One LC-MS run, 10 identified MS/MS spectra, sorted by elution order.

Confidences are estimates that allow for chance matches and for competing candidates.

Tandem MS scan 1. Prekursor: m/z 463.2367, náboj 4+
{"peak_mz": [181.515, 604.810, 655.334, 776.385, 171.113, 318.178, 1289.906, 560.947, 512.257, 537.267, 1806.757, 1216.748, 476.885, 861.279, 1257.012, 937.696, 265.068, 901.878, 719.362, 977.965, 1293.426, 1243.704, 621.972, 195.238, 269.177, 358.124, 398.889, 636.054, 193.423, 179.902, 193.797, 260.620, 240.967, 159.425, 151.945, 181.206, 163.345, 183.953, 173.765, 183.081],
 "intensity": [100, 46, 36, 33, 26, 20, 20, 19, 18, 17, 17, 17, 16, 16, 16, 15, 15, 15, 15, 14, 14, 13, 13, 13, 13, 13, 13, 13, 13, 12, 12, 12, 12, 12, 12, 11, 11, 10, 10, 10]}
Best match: AVAGGGGATGAVSRPAHDNGK
Certainty: 90%
Precursor error: -0.7 ppm
Matched intensity: 24%
Cleavages seen: 6 of 20
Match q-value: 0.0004
Interpreted peaks: 171.11 -> b2 | 318.18 -> y3 | 604.81 -> y12(2+) | 655.33 -> y13(2+) | 719.36 -> y15(2+) | 776.39 -> y17(2+)

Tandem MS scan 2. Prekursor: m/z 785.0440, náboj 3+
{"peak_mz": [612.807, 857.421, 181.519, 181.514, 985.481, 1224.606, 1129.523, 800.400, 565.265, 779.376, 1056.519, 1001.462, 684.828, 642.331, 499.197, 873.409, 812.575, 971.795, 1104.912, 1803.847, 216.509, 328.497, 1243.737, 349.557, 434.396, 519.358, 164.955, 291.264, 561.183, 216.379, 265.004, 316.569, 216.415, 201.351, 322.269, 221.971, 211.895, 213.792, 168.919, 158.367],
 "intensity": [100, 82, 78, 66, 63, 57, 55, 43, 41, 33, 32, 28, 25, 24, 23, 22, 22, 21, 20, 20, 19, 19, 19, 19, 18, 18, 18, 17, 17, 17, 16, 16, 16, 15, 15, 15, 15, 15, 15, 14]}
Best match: AGGSGGKSEAAQQPAAQGGTGGGPAAGR
Certainty: 90%
Precursor error: -2.8 ppm
Matched intensity: 51%
Cleavages seen: 8 of 27
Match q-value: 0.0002
Interpreted peaks: 565.27 -> b13(2+) | 612.81 -> y15(2+) | 642.33 -> y8 | 684.83 -> b16(2+) | 779.38 -> precursor-17(3+) | 800.40 -> y10 | 857.42 -> y11 | 873.41 -> b11 | 985.48 -> y12 | 1001.46 -> b12 | 1056.52 -> y13 | 1129.52 -> b13 | 1224.61 -> y15

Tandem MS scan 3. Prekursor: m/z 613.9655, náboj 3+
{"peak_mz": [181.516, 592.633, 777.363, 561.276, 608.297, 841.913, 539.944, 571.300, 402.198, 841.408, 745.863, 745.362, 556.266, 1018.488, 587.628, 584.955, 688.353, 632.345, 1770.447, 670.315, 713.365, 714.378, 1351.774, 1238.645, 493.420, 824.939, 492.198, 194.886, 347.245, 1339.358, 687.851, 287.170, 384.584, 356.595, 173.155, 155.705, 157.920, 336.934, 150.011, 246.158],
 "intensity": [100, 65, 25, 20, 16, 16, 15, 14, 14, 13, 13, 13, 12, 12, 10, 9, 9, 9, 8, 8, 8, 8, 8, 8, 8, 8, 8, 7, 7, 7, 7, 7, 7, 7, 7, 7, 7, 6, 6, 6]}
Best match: SAKDVEKEQEAM(ox)LM(ox)AK
Certainty: 90%
Precursor error: -0.4 ppm
Matched intensity: 44%
Cleavages seen: 6 of 15
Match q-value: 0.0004
Interpreted peaks: 287.17 -> b3 | 402.20 -> b4 | 561.28 -> y14(3+) | 584.96 -> y15(3+) | 592.63 -> precursor-64(3+) | 608.30 -> b11(2+) | 632.35 -> y6-64 | 670.32 -> y11(2+) | 745.36 -> y13-64(2+) | 745.86 -> y13-64(2+)+i | 777.36 -> y13(2+) | 841.41 -> y14(2+) | 841.91 -> y14(2+)+i | 1018.49 -> y9-64

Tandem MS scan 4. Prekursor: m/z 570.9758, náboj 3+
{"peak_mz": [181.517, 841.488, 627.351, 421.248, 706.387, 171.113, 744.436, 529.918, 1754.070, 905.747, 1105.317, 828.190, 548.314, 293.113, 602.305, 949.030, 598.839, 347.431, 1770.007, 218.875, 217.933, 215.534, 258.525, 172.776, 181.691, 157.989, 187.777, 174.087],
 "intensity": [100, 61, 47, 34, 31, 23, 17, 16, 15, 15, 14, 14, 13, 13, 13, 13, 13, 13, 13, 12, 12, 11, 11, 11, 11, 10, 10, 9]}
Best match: GLESAGGGQLPPVTSGRK
Certainty: 90%
Precursor error: -0.3 ppm
Matched intensity: 42%
Cleavages seen: 7 of 17
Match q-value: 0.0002
Interpreted peaks: 171.11 -> b2 | 421.25 -> y8(2+) | 548.31 -> y5 | 598.84 -> y12(2+) | 627.35 -> y13(2+) | 706.39 -> y15(2+) | 744.44 -> y7 | 841.49 -> y8

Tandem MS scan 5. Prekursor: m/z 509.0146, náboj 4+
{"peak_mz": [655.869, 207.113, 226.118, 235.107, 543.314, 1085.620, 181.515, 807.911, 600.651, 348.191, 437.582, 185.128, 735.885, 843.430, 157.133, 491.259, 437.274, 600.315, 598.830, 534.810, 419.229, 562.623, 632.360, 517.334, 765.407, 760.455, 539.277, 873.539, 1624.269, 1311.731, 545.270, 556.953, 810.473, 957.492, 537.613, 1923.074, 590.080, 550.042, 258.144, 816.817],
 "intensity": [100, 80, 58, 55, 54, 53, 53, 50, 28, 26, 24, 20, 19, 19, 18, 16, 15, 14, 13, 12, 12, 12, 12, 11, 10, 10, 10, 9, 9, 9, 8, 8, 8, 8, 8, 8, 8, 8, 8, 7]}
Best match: AYLAGSC(cam)PQPDLKDKLEK
Certainty: 99%
Precursor error: -0.3 ppm
Matched intensity: 82%
Cleavages seen: 11 of 17
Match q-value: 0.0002
Interpreted peaks: 157.13 -> internal-LA-28 | 185.13 -> internal-LA | 207.11 -> a2 | 226.12 -> internal-PQ | 235.11 -> b2 | 258.14 -> y2-18 | 348.19 -> b3 | 419.23 -> b4 | 437.27 -> y7(2+) | 437.58 -> y11(3+) | 491.26 -> y17(4+) | 517.33 -> y4 | 543.31 -> y9(2+) | 545.27 -> b6-18 | 562.62 -> y15(3+) | 598.83 -> y10-17(2+) | 600.32 -> y16(3+) | 600.65 -> y16(3+)+i | 632.36 -> y5 | 655.87 -> y11(2+) | 735.89 -> y12(2+) | 760.46 -> y6 | 807.91 -> y14(2+) | 843.43 -> y15(2+) | 873.54 -> y7 | 1085.62 -> y9

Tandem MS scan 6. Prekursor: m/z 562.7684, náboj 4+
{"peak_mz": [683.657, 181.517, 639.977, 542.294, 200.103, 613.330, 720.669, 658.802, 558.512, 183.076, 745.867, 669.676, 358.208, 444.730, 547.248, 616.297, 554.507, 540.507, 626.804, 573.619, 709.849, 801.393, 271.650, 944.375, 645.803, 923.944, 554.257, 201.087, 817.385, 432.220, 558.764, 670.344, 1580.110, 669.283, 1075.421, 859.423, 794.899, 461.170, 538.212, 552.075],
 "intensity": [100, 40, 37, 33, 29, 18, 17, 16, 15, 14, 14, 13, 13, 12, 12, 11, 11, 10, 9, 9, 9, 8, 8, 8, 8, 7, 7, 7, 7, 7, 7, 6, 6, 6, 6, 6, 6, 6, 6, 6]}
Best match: AQMAEEVAKAESDAAAKDAADR
Certainty: 90%
Precursor error: +0.3 ppm
Matched intensity: 51%
Cleavages seen: 10 of 21
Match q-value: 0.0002
Interpreted peaks: 183.08 -> b2-17 | 200.10 -> b2 | 201.09 -> internal-AE | 432.22 -> y4 | 444.73 -> y9(2+) | 461.17 -> internal-MAEE | 547.25 -> y5 | 558.51 -> precursor-17(4+) | 558.76 -> precursor-17(4+)+i | 616.30 -> y18(3+) | 639.98 -> y19(3+) | 645.80 -> y13(2+) | 683.66 -> y20(3+) | 709.85 -> y14(2+) | 794.90 -> y16(2+) | 859.42 -> y17(2+) | 923.94 -> y18(2+)
Further peaks fit a co-eluting peptide: AGGGEPAEAM(ox)GMAPSPGGK (3+), giving 358.21 -> y4 | 542.29 -> y6 | 613.33 -> y7 | 669.28 -> b8 | 801.39 -> y9 | 944.38 -> b11 | 1075.42 -> b12

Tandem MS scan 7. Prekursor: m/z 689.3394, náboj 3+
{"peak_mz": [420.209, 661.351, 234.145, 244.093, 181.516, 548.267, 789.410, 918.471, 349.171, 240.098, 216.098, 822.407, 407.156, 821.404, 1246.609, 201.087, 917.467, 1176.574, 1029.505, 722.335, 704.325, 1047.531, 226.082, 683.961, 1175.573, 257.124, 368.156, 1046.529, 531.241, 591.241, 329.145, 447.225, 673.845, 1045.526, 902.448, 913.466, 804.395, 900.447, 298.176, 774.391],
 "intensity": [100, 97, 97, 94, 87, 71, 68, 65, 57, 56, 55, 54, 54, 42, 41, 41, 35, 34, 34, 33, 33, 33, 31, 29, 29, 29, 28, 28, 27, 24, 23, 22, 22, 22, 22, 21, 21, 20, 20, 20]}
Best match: NEYTTLVAEQQQLQADSK
Certainty: 99%
Precursor error: -0.0 ppm
Matched intensity: 65%
Cleavages seen: 12 of 17
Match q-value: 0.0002
Interpreted peaks: 201.09 -> internal-AE | 216.10 -> a2 | 226.08 -> b2-18 | 234.15 -> y2 | 244.09 -> b2 | 257.12 -> internal-QQ | 329.15 -> internal-AEQ | 349.17 -> y3 | 407.16 -> b3 | 420.21 -> y4 | 531.24 -> y5-17 | 548.27 -> y5 | 591.24 -> b5-18 | 661.35 -> y6 | 704.33 -> b6-18 | 722.34 -> b6 | 789.41 -> y7 | 821.40 -> b7 | 900.45 -> y8-17 | 917.47 -> y8 | 1045.53 -> y9 | 1046.53 -> y9+i | 1047.53 -> y9+2i

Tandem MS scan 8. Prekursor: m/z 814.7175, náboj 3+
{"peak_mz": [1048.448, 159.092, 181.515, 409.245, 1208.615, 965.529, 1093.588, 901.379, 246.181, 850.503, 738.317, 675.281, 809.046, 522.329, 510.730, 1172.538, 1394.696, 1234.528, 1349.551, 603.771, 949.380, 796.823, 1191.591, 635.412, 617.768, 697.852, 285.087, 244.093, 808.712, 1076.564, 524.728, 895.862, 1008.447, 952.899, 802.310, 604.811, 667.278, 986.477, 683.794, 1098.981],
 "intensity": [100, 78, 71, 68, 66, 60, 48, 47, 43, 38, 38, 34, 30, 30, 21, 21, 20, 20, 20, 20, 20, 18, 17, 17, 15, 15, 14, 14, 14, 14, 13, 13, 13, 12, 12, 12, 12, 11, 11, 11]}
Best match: VGDGSGHGAYFWDQDNTLLYVK
Certainty: 99%
Precursor error: +0.8 ppm
Matched intensity: 81%
Cleavages seen: 12 of 21
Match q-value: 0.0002
Interpreted peaks: 159.09 -> Imm-W | 244.09 -> internal-DQ | 246.18 -> y2 | 409.25 -> y3 | 522.33 -> y4 | 524.73 -> b11(2+) | 604.81 -> y10(2+) | 617.77 -> b12(2+) | 635.41 -> y5 | 667.28 -> b8 | 675.28 -> b13(2+) | 697.85 -> y11(2+) | 738.32 -> b9 | 796.82 -> b15(2+) | 808.71 -> precursor-18(3+) | 809.05 -> precursor-17(3+) | 850.50 -> y7 | 895.86 -> b17-17(2+) | 901.38 -> b10 | 965.53 -> y8 | 1008.45 -> b19-18(2+) | 1048.45 -> b11 | 1076.56 -> y9-17 | 1093.59 -> y9 | 1098.98 -> b20(2+) | 1191.59 -> y10-17 | 1208.62 -> y10 | 1234.53 -> b12 | 1349.55 -> b13 | 1394.70 -> y11

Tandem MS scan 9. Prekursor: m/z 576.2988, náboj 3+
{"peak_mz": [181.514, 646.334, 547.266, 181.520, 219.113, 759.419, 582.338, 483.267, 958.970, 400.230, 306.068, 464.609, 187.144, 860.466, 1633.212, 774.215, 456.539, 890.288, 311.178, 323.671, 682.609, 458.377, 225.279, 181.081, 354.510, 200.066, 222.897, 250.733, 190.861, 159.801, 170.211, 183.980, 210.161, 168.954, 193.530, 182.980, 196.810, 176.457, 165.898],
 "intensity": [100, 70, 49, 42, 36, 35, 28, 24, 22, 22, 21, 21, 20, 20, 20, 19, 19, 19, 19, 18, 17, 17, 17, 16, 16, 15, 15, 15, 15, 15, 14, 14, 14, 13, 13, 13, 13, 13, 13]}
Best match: FAVGDLTYTLVM(ox)QPR
Certainty: 90%
Precursor error: -0.8 ppm
Matched intensity: 34%
Cleavages seen: 6 of 14
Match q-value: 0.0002
Interpreted peaks: 219.11 -> b2 | 323.67 -> y5(2+) | 400.23 -> y3 | 483.27 -> y4-64 | 547.27 -> y4 | 582.34 -> y5-64 | 646.33 -> y5 | 759.42 -> y6 | 860.47 -> y7

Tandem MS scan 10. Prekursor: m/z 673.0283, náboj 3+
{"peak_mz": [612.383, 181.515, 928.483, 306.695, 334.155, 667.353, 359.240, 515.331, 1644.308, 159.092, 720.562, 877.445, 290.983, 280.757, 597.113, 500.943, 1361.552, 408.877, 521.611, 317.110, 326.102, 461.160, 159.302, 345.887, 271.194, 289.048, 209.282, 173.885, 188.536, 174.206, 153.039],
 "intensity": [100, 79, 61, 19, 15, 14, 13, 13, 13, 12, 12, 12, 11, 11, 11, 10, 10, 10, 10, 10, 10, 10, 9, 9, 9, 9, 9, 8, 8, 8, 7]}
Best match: WFELLTSLVSNDPGVLAR
Certainty: 90%
Precursor error: -2.5 ppm
Matched intensity: 50%
Cleavages seen: 6 of 17
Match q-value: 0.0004
Interpreted peaks: 159.09 -> Imm-W | 306.70 -> y6(2+) | 317.11 -> internal-SND | 334.16 -> b2 | 359.24 -> y3 | 515.33 -> y5 | 612.38 -> y6 | 667.35 -> precursor-17(3+) | 877.45 -> b7 | 928.48 -> y9

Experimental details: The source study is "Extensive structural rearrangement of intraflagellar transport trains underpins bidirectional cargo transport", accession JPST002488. The analysed material came from Chlamydomonas reinhardtii. Experimental condition: strain: CC-4422 (dhc1b-3, mt+); genotype: dhc1b-3 temperature-sensitive dynein-2 heavy chain mutant; material: cilia; treatment: 34 °C for 10 hours, in situ DSSO cross-linking; medium: Tris-acetate-phosphate (TAP); extract: DSSO cross-linked peptides, size exclusion chromatography fraction; fraction: SEC C4. The peptides come from proteins digested with trypsin. Instrument for these spectra: Orbitrap Eclipse.